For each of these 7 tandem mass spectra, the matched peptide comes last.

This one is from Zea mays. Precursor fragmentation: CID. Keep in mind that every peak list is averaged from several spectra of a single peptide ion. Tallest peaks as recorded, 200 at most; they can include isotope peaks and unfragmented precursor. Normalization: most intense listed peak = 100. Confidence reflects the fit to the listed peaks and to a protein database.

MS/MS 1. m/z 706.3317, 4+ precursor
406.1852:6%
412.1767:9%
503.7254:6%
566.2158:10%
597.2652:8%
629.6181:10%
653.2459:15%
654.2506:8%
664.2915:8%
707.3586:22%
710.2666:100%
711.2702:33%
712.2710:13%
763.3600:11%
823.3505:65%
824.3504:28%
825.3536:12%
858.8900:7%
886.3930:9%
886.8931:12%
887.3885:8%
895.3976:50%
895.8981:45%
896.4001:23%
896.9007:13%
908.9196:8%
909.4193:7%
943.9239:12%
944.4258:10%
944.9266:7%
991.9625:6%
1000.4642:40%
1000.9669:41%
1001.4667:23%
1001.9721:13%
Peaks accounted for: 406.1852 y4+, 412.1767 y8++, 503.7254 b10++, 566.2158 y5+, 597.2652 b17+++, 629.6181 b18+++, 653.2459 y6+, 654.2506 y6+ M+1, 664.2915 b7+, 710.2666 y7+, 711.2702 y7+ M+1, 712.2710 y7+ M+2, 763.3600 b8+, 823.3505 y8+, 824.3504 y8+ M+1, 825.3536 y8+ M+2, 886.3930 b17-H2O++, 886.8931 b17-H2O++ M+1, 887.3885 b17-H2O++ M+2, 895.3976 b17++, 895.8981 b17++ M+1, 896.4001 b17++ M+2, 896.9007 b17++ M+3, 908.9196 y17++, 909.4193 y17++ M+1, 943.9239 b18++, 944.4258 b18++ M+1, 944.9266 b18++ M+2, 1000.4642 b19++, 1000.9669 b19++ M+1, 1001.4667 b19++ M+2, 1001.9721 b19++ M+3
Possible identities:
#1 LPGHN[+0.9840]GSVNETAFHPTEPIIGSC[+57.0215]GSDK, 0.90
Mods: deamidation on N5 and carbamidomethylation on C23
Theoretical neutral mass: 2821.2977 Da
Backbone bonds with an ion: 10 of 26

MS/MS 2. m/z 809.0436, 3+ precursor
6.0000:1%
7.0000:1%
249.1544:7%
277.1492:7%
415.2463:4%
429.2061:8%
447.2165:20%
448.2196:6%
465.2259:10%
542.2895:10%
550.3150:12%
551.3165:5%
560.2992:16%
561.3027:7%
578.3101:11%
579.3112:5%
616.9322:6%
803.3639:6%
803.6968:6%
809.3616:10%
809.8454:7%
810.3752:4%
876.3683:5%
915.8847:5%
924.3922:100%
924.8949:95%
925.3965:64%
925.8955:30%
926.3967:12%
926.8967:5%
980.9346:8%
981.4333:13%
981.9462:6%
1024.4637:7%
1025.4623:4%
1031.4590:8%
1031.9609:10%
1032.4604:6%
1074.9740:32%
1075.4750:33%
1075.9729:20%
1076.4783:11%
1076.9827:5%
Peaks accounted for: 249.1544 a2+, 277.1492 b2+, 447.2165 b4-H2O+, 448.2196 b4-H2O+ M+1, 465.2259 b4+, 550.3150 a5+, 551.3165 a5+ M+1, 560.2992 b5-H2O+, 561.3027 b5-H2O+ M+1, 578.3101 b5+, 579.3112 b5+ M+1, 803.3639 precursor-NH3+++, 803.6968 precursor-NH3+++ M+1, 915.8847 y16-NH3++, 924.3922 y16++, 924.8949 y16++ M+1, 925.3965 y16++ M+2, 925.8955 y16++ M+3, 980.9346 y17++, 981.4333 y17++ M+1, 981.9462 y17++ M+2, 1024.4637 y9+, 1025.4623 y9+ M+1, 1031.4590 y18++, 1031.9609 y18++ M+1, 1032.4604 y18++ M+2, 1074.9740 y19++, 1075.4750 y19++ M+1, 1075.9729 y19++ M+2, 1076.4783 y19++ M+3
Possible identities:
#1 LYSTIPSNVEC[+57.0215]HPTNMSYSPK, 0.90
Mods: carbamidomethylation on C11
Theoretical neutral mass: 2424.1090 Da
Backbone bonds with an ion: 5 of 20

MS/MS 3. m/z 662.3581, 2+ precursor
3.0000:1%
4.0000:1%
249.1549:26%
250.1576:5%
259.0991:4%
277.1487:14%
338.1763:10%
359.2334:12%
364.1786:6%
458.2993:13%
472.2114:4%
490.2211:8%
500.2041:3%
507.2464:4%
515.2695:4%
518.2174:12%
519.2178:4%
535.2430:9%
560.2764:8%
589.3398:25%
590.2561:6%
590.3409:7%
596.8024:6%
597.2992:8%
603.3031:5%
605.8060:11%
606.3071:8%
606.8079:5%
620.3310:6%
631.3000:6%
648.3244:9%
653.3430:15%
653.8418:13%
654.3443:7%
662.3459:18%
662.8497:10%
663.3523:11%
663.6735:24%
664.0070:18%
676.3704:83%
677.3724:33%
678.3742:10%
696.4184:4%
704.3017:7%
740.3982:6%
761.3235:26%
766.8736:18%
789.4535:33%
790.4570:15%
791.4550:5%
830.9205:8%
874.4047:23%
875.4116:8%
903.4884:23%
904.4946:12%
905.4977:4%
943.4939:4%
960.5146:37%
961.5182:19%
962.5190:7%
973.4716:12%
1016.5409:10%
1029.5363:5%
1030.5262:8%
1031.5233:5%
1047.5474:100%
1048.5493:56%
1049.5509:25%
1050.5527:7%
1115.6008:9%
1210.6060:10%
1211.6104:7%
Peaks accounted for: 249.1549 a2+, 250.1576 a2+ M+1, 259.0991 int SGN, 277.1487 b2+, 359.2334 y3+, 364.1786 b3+, 458.2993 y4+, 507.2464 a5+, 515.2695 y10-H2O++, 518.2174 b5-NH3+, 519.2178 b5-NH3+ M+1, 535.2430 b5+, 589.3398 y5+, 590.3409 y5+ M+1, 596.8024 y11-H2O++, 597.2992 y11-NH3++, 605.8060 y11++, 606.3071 y11++ M+1, 606.8079 y11++ M+2, 620.3310 a6+, 631.3000 b6-NH3+, 648.3244 b6+, 653.3430 precursor-H2O++, 653.8418 precursor-H2O++ M+1, 654.3443 precursor-H2O++ M+2, 662.3459 precursor++, 662.8497 precursor++ M+1, 663.3523 precursor++ M+2, 676.3704 y6+, 677.3724 y6+ M+1, 678.3742 y6+ M+2, 789.4535 y7+, 790.4570 y7+ M+1, 791.4550 y7+ M+2, 903.4884 y8+, 904.4946 y8+ M+1, 905.4977 y8+ M+2, 943.4939 y9-NH3+, 960.5146 y9+, 961.5182 y9+ M+1, 962.5190 y9+ M+2, 1029.5363 y10-H2O+, 1030.5262 y10-NH3+, 1031.5233 y10-NH3+ M+1, 1047.5474 y10+, 1048.5493 y10+ M+1, 1049.5509 y10+ M+2, 1050.5527 y10+ M+3, 1210.6060 y11+, 1211.6104 y11+ M+1
Possible identities:
#1 LYSGNLSMVALR, 0.99
Mods: none
Theoretical neutral mass: 1322.7017 Da
Backbone bonds with an ion: 9 of 11

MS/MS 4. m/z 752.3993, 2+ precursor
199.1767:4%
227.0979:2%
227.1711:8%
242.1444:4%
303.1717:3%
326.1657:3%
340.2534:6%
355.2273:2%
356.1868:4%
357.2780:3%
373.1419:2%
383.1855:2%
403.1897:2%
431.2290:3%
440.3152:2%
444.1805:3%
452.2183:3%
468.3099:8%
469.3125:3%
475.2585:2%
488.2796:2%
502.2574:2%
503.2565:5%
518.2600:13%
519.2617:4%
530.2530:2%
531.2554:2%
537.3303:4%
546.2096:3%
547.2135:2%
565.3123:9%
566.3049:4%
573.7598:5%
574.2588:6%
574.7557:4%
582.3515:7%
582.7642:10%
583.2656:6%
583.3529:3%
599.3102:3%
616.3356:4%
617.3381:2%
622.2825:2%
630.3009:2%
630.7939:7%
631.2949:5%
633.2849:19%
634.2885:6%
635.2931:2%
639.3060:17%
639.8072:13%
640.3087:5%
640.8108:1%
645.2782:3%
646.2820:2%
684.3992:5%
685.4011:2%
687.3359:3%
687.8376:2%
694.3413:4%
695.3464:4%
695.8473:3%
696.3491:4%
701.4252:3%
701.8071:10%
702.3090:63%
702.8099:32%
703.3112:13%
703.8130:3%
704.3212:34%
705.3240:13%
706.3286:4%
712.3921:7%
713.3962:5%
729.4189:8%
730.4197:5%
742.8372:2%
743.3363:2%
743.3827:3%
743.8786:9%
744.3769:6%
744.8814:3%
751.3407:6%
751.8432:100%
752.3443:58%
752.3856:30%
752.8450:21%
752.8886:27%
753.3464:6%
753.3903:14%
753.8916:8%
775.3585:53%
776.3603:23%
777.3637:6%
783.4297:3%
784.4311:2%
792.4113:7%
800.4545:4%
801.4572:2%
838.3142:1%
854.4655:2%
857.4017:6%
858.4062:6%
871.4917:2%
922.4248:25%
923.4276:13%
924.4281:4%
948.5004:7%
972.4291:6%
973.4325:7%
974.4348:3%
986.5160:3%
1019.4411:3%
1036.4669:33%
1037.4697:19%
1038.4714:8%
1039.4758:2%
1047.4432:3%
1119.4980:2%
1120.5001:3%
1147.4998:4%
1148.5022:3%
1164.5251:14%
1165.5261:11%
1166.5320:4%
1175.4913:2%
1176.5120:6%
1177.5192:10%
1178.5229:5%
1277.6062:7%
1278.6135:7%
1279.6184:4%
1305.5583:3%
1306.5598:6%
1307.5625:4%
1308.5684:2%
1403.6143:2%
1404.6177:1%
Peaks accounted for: 199.1767 a2+, 227.1711 b2+, 242.1444 int LQ, 303.1717 y2+, 340.2534 b3+, 355.2273 int LLQ, 356.1868 int LQN, 431.2290 y3+, 440.3152 a4+, 468.3099 b4+, 469.3125 b4+ M+1, 503.2565 int LQNF, 518.2600 y4+, 519.2617 y4+ M+1, 573.7598 y10-H2O++, 574.2588 y10-H2O++ M+1, 574.7557 y10-H2O++ M+2, 582.3515 b5+, 582.7642 y10++, 583.2656 y10++ M+1, 583.3529 b5+ M+1, 630.3009 y11-H2O++, 630.7939 y11-NH3++, 631.2949 y11-NH3++ M+1, 633.2849 y5+, 634.2885 y5+ M+1, 635.2931 y5+ M+2, 639.3060 y11++, 639.8072 y11++ M+1, 640.3087 y11++ M+2, 640.8108 y11++ M+3, 687.3359 y12-NH3++, 687.8376 y12-NH3++ M+1, 701.4252 a6+, 704.3212 y6+, 705.3240 y6+ M+1, 706.3286 y6+ M+2, 712.3921 b6-NH3+, 713.3962 b6-NH3+ M+1, 729.4189 b6+, 730.4197 b6+ M+1, 743.3827 precursor-H2O++, 743.8786 precursor-NH3++, 744.3769 precursor-NH3++ M+1, 744.8814 precursor-NH3++ M+2, 752.3856 precursor++, 752.8886 precursor++ M+1, 753.3903 precursor++ M+2, 753.8916 precursor++ M+3, 775.3585 y7+, 776.3603 y7+ M+1, 777.3637 y7+ M+2, 783.4297 b7-NH3+, 784.4311 b7-NH3+ M+1, 800.4545 b7+, 801.4572 b7+ M+1, 854.4655 b8-NH3+, 871.4917 b8+, 922.4248 y8+, 923.4276 y8+ M+1, 924.4281 y8+ M+2, 986.5160 b9+, 1019.4411 y9-NH3+, 1036.4669 y9+, 1037.4697 y9+ M+1, 1038.4714 y9+ M+2, 1039.4758 y9+ M+3, 1147.4998 y10-NH3+, 1148.5022 y10-NH3+ M+1, 1164.5251 y10+, 1165.5261 y10+ M+1, 1166.5320 y10+ M+2, 1277.6062 y11+, 1278.6135 y11+ M+1, 1279.6184 y11+ M+2
Possible identities:
#1 LLLQNFAADSQQR, 0.99
Mods: none
Theoretical neutral mass: 1502.7841 Da
Backbone bonds with an ion: 10 of 12

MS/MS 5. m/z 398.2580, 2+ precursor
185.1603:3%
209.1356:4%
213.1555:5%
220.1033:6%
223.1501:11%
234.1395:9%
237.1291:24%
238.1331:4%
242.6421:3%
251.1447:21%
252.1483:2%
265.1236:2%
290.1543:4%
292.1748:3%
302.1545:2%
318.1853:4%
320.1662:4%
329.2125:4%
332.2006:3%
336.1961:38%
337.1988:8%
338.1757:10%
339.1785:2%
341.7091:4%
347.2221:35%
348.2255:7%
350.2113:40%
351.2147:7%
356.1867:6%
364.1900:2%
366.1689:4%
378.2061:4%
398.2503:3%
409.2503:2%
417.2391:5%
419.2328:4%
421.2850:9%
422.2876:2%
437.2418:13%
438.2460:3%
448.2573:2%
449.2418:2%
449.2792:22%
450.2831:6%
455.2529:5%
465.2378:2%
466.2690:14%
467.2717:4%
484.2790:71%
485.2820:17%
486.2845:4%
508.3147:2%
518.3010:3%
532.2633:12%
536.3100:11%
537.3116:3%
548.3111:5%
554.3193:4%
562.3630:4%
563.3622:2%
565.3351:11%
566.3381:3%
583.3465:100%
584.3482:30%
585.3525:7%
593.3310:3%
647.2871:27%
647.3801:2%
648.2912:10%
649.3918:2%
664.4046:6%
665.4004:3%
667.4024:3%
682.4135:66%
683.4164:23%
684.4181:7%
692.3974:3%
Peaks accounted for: 185.1603 a2+, 209.1356 int VH-CO, 213.1555 b2+, 223.1501 int HL-CO, 234.1395 y2+, 237.1291 int VH, 238.1331 int VH M+1, 242.6421 y4++, 251.1447 int HL, 252.1483 int HL M+1, 292.1748 y5++, 320.1662 int HLS-H2O, 329.2125 y3-H2O+, 336.1961 int VVH, 337.1988 int VVH M+1, 338.1757 int HLS, 339.1785 int HLS M+1, 341.7091 y6++, 347.2221 y3+, 348.2255 y3+ M+1, 350.2113 int VHL, 351.2147 int VHL M+1, 398.2503 precursor++, 421.2850 a4+, 422.2876 a4+ M+1, 437.2418 int VHLS, 438.2460 int VHLS M+1, 449.2792 b4+, 450.2831 b4+ M+1, 466.2690 y4-H2O+, 467.2717 y4-H2O+ M+1, 484.2790 y4+, 485.2820 y4+ M+1, 486.2845 y4+ M+2, 562.3630 b5+, 563.3622 b5+ M+1, 565.3351 y5-H2O+, 566.3381 y5-H2O+ M+1, 583.3465 y5+, 584.3482 y5+ M+1, 585.3525 y5+ M+2, 649.3918 b6+, 664.4046 y6-H2O+, 665.4004 y6-H2O+ M+1, 682.4135 y6+, 683.4164 y6+ M+1, 684.4181 y6+ M+2
Possible identities:
#1 LVVHLSK, 0.99
Mods: none
Theoretical neutral mass: 794.5014 Da
Backbone bonds with an ion: 6 of 6

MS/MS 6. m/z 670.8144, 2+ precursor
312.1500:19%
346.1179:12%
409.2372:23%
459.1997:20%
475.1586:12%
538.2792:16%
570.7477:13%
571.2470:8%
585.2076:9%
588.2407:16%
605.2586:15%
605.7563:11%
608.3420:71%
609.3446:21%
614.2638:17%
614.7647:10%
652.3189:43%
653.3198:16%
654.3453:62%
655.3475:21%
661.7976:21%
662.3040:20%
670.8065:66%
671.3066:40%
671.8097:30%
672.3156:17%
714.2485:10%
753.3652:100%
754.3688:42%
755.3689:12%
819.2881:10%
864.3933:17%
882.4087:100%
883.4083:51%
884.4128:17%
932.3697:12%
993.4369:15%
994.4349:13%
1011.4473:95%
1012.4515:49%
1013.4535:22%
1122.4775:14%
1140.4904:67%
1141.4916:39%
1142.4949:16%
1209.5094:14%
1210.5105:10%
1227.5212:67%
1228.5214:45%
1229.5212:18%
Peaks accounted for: 312.1500 b3-H2O+, 346.1179 int SEE, 409.2372 y3+, 459.1997 b4+, 475.1586 int SEEE, 538.2792 y4+, 570.7477 y9++, 571.2470 y9++ M+1, 588.2407 b5+, 605.2586 y10-H2O++, 605.7563 y10-H2O++ M+1, 614.2638 y10++, 614.7647 y10++ M+1, 652.3189 y5+, 653.3198 y5+ M+1, 661.7976 precursor-H2O++, 662.3040 precursor-H2O++ M+1, 670.8065 precursor++, 671.3066 precursor++ M+1, 671.8097 precursor++ M+2, 672.3156 precursor++ M+3, 753.3652 y6+, 754.3688 y6+ M+1, 755.3689 y6+ M+2, 864.3933 y7-H2O+, 882.4087 y7+, 883.4083 y7+ M+1, 884.4128 y7+ M+2, 932.3697 b8+, 993.4369 y8-H2O+, 994.4349 y8-H2O+ M+1, 1011.4473 y8+, 1012.4515 y8+ M+1, 1013.4535 y8+ M+2, 1122.4775 y9-H2O+, 1140.4904 y9+, 1141.4916 y9+ M+1, 1142.4949 y9+ M+2, 1209.5094 y10-H2O+, 1210.5105 y10-H2O+ M+1, 1227.5212 y10+, 1228.5214 y10+ M+1, 1229.5212 y10+ M+2
Possible identities:
#1 LSEEETNEYVK, 0.99
Mods: none
Theoretical neutral mass: 1339.6143 Da
Backbone bonds with an ion: 8 of 10

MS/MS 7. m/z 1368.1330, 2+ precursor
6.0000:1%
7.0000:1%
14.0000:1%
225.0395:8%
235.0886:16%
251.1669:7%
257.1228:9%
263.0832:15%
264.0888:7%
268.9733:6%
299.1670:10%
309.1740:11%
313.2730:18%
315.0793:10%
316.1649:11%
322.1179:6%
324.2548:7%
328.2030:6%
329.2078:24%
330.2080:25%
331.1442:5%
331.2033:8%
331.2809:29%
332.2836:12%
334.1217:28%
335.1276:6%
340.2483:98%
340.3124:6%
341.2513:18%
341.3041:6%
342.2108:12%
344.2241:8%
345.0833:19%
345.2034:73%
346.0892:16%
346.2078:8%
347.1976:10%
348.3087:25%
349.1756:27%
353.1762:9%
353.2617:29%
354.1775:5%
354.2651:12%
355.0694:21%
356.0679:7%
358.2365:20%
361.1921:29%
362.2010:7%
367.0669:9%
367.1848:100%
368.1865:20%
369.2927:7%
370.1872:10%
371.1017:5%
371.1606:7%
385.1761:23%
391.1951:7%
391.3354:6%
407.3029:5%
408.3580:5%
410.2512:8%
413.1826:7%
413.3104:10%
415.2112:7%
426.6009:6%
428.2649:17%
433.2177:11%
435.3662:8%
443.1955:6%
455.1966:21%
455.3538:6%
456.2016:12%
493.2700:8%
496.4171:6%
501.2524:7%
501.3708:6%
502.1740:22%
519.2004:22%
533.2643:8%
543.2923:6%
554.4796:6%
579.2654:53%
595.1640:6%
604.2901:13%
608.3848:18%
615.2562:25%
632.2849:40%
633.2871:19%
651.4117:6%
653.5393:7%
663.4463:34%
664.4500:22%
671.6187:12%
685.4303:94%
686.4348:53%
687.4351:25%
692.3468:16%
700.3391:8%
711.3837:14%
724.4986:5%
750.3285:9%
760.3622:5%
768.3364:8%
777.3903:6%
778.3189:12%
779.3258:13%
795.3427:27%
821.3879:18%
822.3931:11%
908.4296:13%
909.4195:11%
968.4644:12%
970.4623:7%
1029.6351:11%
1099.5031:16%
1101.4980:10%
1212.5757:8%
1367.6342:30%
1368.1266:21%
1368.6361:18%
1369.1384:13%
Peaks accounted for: 235.0886 a2+, 257.1228 int AAN, 263.0832 b2+, 299.1670 int ANL, 334.1217 b3+, 335.1276 b3+ M+1, 361.1921 y2+, 362.2010 y2+ M+1, 391.1951 int NLY, 502.1740 b5-NH3+, 519.2004 b5+, 579.2654 y4+, 604.2901 a6+, 615.2562 b6-NH3+, 632.2849 b6+, 633.2871 b6+ M+1, 692.3468 y5+, 778.3189 b7-NH3+, 795.3427 b7+, 821.3879 y6+, 822.3931 y6+ M+1, 908.4296 b8+, 909.4195 b8+ M+1, 968.4644 y7+, 1099.5031 y8+, 1212.5757 y9+, 1368.1266 precursor++, 1368.6361 precursor++ M+1, 1369.1384 precursor++ M+2
Possible identities:
#1 MMAANLYIDQ[+0.9840]IEELMFELSMWR, 0.99
Mods: deamidation on Q10
Theoretical neutral mass: 2734.2515 Da
Backbone bonds with an ion: 13 of 21